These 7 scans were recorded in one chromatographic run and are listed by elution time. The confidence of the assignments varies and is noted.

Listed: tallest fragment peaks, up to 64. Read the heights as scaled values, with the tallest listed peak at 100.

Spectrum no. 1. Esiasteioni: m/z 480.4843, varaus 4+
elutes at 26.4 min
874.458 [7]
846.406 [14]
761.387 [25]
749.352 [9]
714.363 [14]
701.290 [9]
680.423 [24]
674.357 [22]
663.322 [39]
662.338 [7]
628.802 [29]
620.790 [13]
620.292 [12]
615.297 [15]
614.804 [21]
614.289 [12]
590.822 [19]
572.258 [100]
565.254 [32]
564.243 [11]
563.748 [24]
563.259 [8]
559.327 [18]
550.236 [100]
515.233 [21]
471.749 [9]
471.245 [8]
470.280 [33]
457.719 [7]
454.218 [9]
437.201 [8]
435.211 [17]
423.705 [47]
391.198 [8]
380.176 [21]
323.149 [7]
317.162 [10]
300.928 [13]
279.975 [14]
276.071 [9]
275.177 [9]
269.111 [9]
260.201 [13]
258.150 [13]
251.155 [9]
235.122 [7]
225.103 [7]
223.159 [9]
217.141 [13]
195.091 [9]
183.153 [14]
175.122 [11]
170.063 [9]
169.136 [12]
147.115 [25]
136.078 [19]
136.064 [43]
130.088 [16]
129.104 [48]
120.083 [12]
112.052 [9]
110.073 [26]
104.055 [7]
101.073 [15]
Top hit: DNHKHPNGENIIDC[+57.0215]QK
Confidence: 0.90
Modifications: carbamidomethylation on C14
Peak annotations:
874.458 [7] unknown
846.406 [14] unknown
761.387 [25] unknown
749.352 [9] unknown
714.363 [14] unknown
701.290 [9] unknown
680.423 [24] unknown
674.357 [22] unknown
663.322 [39] y5
662.338 [7] unknown
628.802 [29] b11^2
620.790 [13] b11-NH3^2 13C
620.292 [12] b11-NH3^2
615.297 [15] unknown
614.804 [21] unknown
614.289 [12] b5-H2O
590.822 [19] unknown
572.258 [100] b10^2
565.254 [32] unknown
564.243 [11] unknown
563.748 [24] b10-NH3^2
563.259 [8] b10-H2O^2
559.327 [18] unknown
550.236 [100] y4
515.233 [21] b9^2
471.749 [9] unknown
471.245 [8] unknown
470.280 [33] unknown
457.719 [7] unknown
454.218 [9] unknown
437.201 [8] unknown
435.211 [17] y3
423.705 [47] unknown
391.198 [8] unknown
380.176 [21] unknown
323.149 [7] unknown
317.162 [10] unknown
300.928 [13] unknown
279.975 [14] unknown
276.071 [9] unknown
275.177 [9] y2
269.111 [9] unknown
260.201 [13] unknown
258.150 [13] y2-NH3
251.155 [9] unknown
235.122 [7] unknown
225.103 [7] unknown
223.159 [9] unknown
217.141 [13] unknown
195.091 [9] unknown
183.153 [14] unknown
175.122 [11] unknown
170.063 [9] unknown
169.136 [12] unknown
147.115 [25] y1
136.078 [19] unknown
136.064 [43] unknown
130.088 [16] y1-NH3
129.104 [48] y1-H2O
120.083 [12] unknown
112.052 [9] unknown
110.073 [26] imm H
104.055 [7] unknown
101.073 [15] imm Q

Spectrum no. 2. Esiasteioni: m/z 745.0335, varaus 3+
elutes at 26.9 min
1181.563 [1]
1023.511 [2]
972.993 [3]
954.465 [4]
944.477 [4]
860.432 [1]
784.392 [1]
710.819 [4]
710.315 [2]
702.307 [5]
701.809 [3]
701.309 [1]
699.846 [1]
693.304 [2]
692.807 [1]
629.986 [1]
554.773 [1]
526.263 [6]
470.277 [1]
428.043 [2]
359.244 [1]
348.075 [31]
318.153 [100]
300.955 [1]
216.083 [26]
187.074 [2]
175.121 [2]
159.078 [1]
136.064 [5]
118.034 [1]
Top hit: AGSMIGLFFNSGPVSNYQESK
Confidence: 0.60
Peak annotations:
1181.563 [1] unknown
1023.511 [2] unknown
972.993 [3] unknown
954.465 [4] y8
944.477 [4] unknown
860.432 [1] unknown
784.392 [1] unknown
710.819 [4] unknown
710.315 [2] unknown
702.307 [5] unknown
701.809 [3] unknown
701.309 [1] unknown
699.846 [1] unknown
693.304 [2] unknown
692.807 [1] unknown
629.986 [1] unknown
554.773 [1] y10^2
526.263 [6] y9^2
470.277 [1] unknown
428.043 [2] unknown
359.244 [1] unknown
348.075 [31] unknown
318.153 [100] unknown
300.955 [1] unknown
216.083 [26] unknown
187.074 [2] unknown
175.121 [2] unknown
159.078 [1] unknown
136.064 [5] unknown
118.034 [1] unknown

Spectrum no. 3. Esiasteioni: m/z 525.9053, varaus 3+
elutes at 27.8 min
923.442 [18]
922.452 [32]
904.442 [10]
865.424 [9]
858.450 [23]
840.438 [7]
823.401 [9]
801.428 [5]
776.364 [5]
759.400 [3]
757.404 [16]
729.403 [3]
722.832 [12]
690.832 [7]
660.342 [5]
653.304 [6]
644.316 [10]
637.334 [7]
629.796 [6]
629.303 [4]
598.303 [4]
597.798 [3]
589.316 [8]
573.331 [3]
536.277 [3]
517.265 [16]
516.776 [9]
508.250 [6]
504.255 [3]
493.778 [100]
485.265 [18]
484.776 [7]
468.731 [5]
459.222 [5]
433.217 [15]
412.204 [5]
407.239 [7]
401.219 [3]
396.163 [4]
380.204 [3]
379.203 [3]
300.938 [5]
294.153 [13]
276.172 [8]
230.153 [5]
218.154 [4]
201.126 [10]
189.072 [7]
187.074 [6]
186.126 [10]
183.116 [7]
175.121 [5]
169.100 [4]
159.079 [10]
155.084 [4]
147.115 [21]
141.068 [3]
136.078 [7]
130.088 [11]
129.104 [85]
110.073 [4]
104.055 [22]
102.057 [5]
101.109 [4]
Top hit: MGEGNYSLAGHHM[+15.9949]R
Confidence: 0.90
Modifications: oxidation on M13
Peak annotations:
923.442 [18] unknown
922.452 [32] unknown
904.442 [10] unknown
865.424 [9] unknown
858.450 [23] unknown
840.438 [7] unknown
823.401 [9] unknown
801.428 [5] unknown
776.364 [5] unknown
759.400 [3] unknown
757.404 [16] unknown
729.403 [3] unknown
722.832 [12] y13^2
690.832 [7] y13-CH4SO^2
660.342 [5] y6-CH4SO
653.304 [6] y5
644.316 [10] unknown
637.334 [7] unknown
629.796 [6] y11^2
629.303 [4] unknown
598.303 [4] y11-CH4SO^2 13C
597.798 [3] y11-CH4SO^2
589.316 [8] unknown
573.331 [3] unknown
536.277 [3] unknown
517.265 [16] unknown
516.776 [9] unknown
508.250 [6] unknown
504.255 [3] unknown
493.778 [100] unknown
485.265 [18] unknown
484.776 [7] unknown
468.731 [5] unknown
459.222 [5] y3
433.217 [15] unknown
412.204 [5] unknown
407.239 [7] unknown
401.219 [3] unknown
396.163 [4] unknown
380.204 [3] unknown
379.203 [3] unknown
300.938 [5] unknown
294.153 [13] unknown
276.172 [8] unknown
230.153 [5] unknown
218.154 [4] unknown
201.126 [10] unknown
189.072 [7] b2
187.074 [6] unknown
186.126 [10] unknown
183.116 [7] unknown
175.121 [5] y1
169.100 [4] unknown
159.079 [10] unknown
155.084 [4] unknown
147.115 [21] unknown
141.068 [3] unknown
136.078 [7] imm Y
130.088 [11] unknown
129.104 [85] unknown
110.073 [4] imm H
104.055 [22] imm M
102.057 [5] imm E
101.109 [4] unknown
Further peaks fit a co-eluting peptide: KGPMTEIM[+15.9949]K (2+), giving 147.115 y1 | 186.126 b2 | 294.153 y2 | 407.239 y3 | 637.334 y5 | 644.316 b6 | 757.404 b7 | 865.424 y7 | 904.442 b8 | 922.452 y8

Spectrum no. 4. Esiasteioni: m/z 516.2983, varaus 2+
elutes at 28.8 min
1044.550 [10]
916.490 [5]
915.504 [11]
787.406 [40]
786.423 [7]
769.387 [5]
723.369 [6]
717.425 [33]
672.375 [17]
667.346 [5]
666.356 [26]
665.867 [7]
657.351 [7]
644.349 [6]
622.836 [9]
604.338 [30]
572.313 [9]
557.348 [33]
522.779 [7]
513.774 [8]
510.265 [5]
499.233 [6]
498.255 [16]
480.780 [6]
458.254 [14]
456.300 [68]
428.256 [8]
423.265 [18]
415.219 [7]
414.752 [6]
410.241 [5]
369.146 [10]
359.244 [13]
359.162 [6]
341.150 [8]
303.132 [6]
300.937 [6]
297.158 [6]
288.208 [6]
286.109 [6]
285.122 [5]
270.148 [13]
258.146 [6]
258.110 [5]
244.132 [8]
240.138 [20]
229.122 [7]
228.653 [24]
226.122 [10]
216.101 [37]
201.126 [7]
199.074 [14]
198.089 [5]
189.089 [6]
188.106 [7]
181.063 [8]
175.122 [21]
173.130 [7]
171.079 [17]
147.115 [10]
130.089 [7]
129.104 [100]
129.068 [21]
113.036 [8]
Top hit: ADKLSEQLK
Confidence: 0.99
Modifications: none | From protein: UPF0237 protein BTBSAS_10169 (BTBSAS_10169, A0A1D2LM79) | Protein positions: 64-72
Peak annotations:
1044.550 [10] unknown
916.490 [5] unknown
915.504 [11] unknown
787.406 [40] unknown
786.423 [7] unknown
769.387 [5] unknown
723.369 [6] unknown
717.425 [33] y6
672.375 [17] unknown
667.346 [5] unknown
666.356 [26] unknown
665.867 [7] unknown
657.351 [7] unknown
644.349 [6] unknown
622.836 [9] unknown
604.338 [30] y5
572.313 [9] unknown
557.348 [33] unknown
522.779 [7] unknown
513.774 [8] unknown
510.265 [5] unknown
499.233 [6] unknown
498.255 [16] unknown
480.780 [6] y8^2
458.254 [14] unknown
456.300 [68] unknown
428.256 [8] b4
423.265 [18] y7^2
415.219 [7] unknown
414.752 [6] y7-NH3^2
410.241 [5] b4-H2O
369.146 [10] unknown
359.244 [13] unknown
359.162 [6] unknown
341.150 [8] unknown
303.132 [6] unknown
300.937 [6] unknown
297.158 [6] b3-H2O
288.208 [6] unknown
286.109 [6] unknown
285.122 [5] unknown
270.148 [13] unknown
258.146 [6] b5^2
258.110 [5] unknown
244.132 [8] unknown
240.138 [20] unknown
229.122 [7] unknown
228.653 [24] unknown
226.122 [10] unknown
216.101 [37] unknown
201.126 [7] unknown
199.074 [14] unknown
198.089 [5] unknown
189.089 [6] unknown
188.106 [7] unknown
181.063 [8] unknown
175.122 [21] unknown
173.130 [7] unknown
171.079 [17] unknown
147.115 [10] y1
130.089 [7] y1-NH3
129.104 [100] y1-H2O
129.068 [21] unknown
113.036 [8] unknown
Further peaks fit a co-eluting peptide: TNSTVEKNDTPAIR (3+), giving 175.122 y1 | 216.101 b2 | 288.208 y2 | 303.132 b3 | 359.244 y3 | 456.300 y4 | 557.348 y5 | 672.375 y6 | 786.423 y7

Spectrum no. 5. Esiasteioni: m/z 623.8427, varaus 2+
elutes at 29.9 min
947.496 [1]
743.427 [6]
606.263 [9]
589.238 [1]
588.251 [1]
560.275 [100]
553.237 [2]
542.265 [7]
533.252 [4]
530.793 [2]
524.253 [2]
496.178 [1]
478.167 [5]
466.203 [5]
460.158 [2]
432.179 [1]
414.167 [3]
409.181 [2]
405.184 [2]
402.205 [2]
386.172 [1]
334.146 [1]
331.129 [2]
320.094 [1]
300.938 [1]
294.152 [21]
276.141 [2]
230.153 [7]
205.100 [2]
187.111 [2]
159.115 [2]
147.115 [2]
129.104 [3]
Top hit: GFEAVPTQNRK
Confidence: 0.90
Modifications: none | From protein: dUTP diphosphatase (dut, A0A1D2K4F2) | Protein positions: 5-15
Peak annotations:
947.496 [1] unknown
743.427 [6] y6
606.263 [9] unknown
589.238 [1] unknown
588.251 [1] unknown
560.275 [100] unknown
553.237 [2] unknown
542.265 [7] unknown
533.252 [4] unknown
530.793 [2] unknown
524.253 [2] unknown
496.178 [1] unknown
478.167 [5] unknown
466.203 [5] unknown
460.158 [2] unknown
432.179 [1] unknown
414.167 [3] unknown
409.181 [2] unknown
405.184 [2] b4
402.205 [2] unknown
386.172 [1] unknown
334.146 [1] b3
331.129 [2] unknown
320.094 [1] unknown
300.938 [1] unknown
294.152 [21] unknown
276.141 [2] unknown
230.153 [7] unknown
205.100 [2] b2
187.111 [2] unknown
159.115 [2] unknown
147.115 [2] y1
129.104 [3] y1-H2O

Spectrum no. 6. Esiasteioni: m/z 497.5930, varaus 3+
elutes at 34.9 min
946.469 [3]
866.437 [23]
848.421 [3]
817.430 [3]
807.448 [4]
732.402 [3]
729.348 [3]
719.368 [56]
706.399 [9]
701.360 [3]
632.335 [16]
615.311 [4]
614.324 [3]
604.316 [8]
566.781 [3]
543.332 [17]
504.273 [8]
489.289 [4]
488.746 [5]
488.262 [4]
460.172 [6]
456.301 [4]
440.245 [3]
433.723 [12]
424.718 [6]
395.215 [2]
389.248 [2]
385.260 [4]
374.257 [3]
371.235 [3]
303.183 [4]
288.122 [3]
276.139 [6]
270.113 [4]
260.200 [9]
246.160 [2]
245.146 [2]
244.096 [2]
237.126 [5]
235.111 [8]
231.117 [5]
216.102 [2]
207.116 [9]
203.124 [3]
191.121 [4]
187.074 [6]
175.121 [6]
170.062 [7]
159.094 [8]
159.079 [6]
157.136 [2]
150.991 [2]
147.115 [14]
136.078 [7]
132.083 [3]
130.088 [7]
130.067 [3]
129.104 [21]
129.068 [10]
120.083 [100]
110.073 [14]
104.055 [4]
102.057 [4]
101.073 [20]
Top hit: KMVWENVDDKAR
Confidence: 0.90
Modifications: none | From protein: Teichoic acid ABC transporter ATP-binding protein (CNY62_01045, A0A1D2LZJ6) | Protein positions: 341-352
Peak annotations:
946.469 [3] y8
866.437 [23] unknown
848.421 [3] unknown
817.430 [3] y7
807.448 [4] unknown
732.402 [3] unknown
729.348 [3] unknown
719.368 [56] unknown
706.399 [9] unknown
701.360 [3] unknown
632.335 [16] unknown
615.311 [4] unknown
614.324 [3] unknown
604.316 [8] y5
566.781 [3] y9^2
543.332 [17] unknown
504.273 [8] unknown
489.289 [4] y4
488.746 [5] unknown
488.262 [4] unknown
460.172 [6] unknown
456.301 [4] unknown
440.245 [3] unknown
433.723 [12] unknown
424.718 [6] unknown
395.215 [2] unknown
389.248 [2] unknown
385.260 [4] unknown
374.257 [3] y3
371.235 [3] unknown
303.183 [4] unknown
288.122 [3] unknown
276.139 [6] unknown
270.113 [4] unknown
260.200 [9] unknown
246.160 [2] y2
245.146 [2] y4^2
244.096 [2] unknown
237.126 [5] unknown
235.111 [8] unknown
231.117 [5] unknown
216.102 [2] unknown
207.116 [9] unknown
203.124 [3] unknown
191.121 [4] unknown
187.074 [6] unknown
175.121 [6] y1
170.062 [7] unknown
159.094 [8] imm W
159.079 [6] unknown
157.136 [2] unknown
150.991 [2] unknown
147.115 [14] unknown
136.078 [7] unknown
132.083 [3] unknown
130.088 [7] unknown
130.067 [3] unknown
129.104 [21] unknown
129.068 [10] unknown
120.083 [100] unknown
110.073 [14] unknown
104.055 [4] imm M
102.057 [4] imm E
101.073 [20] unknown
Further peaks fit a co-eluting peptide: GAFSQDEIK (2+), giving 129.068 b2 | 147.115 y1 | 260.200 y2 | 276.139 b3 | 389.248 y3 | 504.273 y4 | 632.335 y5 | 719.368 y6 | 866.437 y7

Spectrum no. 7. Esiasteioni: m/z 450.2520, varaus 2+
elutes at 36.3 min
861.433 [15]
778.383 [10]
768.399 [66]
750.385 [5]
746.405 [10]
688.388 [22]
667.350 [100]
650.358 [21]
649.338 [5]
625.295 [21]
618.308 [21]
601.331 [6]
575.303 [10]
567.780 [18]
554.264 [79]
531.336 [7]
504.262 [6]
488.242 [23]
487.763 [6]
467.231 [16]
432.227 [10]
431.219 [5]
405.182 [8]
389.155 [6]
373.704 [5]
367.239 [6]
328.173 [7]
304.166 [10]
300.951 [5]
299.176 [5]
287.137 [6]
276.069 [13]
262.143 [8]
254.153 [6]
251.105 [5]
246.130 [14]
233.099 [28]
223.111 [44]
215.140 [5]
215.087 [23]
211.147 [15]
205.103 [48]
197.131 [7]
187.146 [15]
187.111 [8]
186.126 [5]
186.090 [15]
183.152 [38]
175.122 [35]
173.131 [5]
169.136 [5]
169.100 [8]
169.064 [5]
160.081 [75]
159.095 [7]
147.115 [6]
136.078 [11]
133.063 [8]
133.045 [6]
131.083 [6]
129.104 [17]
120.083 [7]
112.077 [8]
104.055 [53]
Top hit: ANLLPEDK
Confidence: 0.90
Modifications: none
Peak annotations:
861.433 [15] unknown
778.383 [10] unknown
768.399 [66] unknown
750.385 [5] unknown
746.405 [10] unknown
688.388 [22] unknown
667.350 [100] unknown
650.358 [21] unknown
649.338 [5] unknown
625.295 [21] unknown
618.308 [21] unknown
601.331 [6] y5
575.303 [10] unknown
567.780 [18] unknown
554.264 [79] unknown
531.336 [7] unknown
504.262 [6] unknown
488.242 [23] y4
487.763 [6] unknown
467.231 [16] unknown
432.227 [10] unknown
431.219 [5] unknown
405.182 [8] unknown
389.155 [6] unknown
373.704 [5] unknown
367.239 [6] unknown
328.173 [7] unknown
304.166 [10] unknown
300.951 [5] unknown
299.176 [5] b3
287.137 [6] unknown
276.069 [13] unknown
262.143 [8] y2
254.153 [6] unknown
251.105 [5] unknown
246.130 [14] unknown
233.099 [28] unknown
223.111 [44] unknown
215.140 [5] unknown
215.087 [23] unknown
211.147 [15] unknown
205.103 [48] unknown
197.131 [7] unknown
187.146 [15] unknown
187.111 [8] unknown
186.126 [5] unknown
186.090 [15] b2
183.152 [38] unknown
175.122 [35] unknown
173.131 [5] unknown
169.136 [5] unknown
169.100 [8] unknown
169.064 [5] b2-NH3
160.081 [75] unknown
159.095 [7] unknown
147.115 [6] y1
136.078 [11] unknown
133.063 [8] unknown
133.045 [6] unknown
131.083 [6] unknown
129.104 [17] y1-H2O
120.083 [7] unknown
112.077 [8] unknown
104.055 [53] unknown

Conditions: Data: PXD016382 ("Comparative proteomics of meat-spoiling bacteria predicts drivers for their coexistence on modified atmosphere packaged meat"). Sample conditions: material: bacterial cells; medium: meat simulation medium; time: exponential growth phase. Protein digestion was performed with trypsin. Which instrument and fragmentation? Q Exactive HF-X and HCD.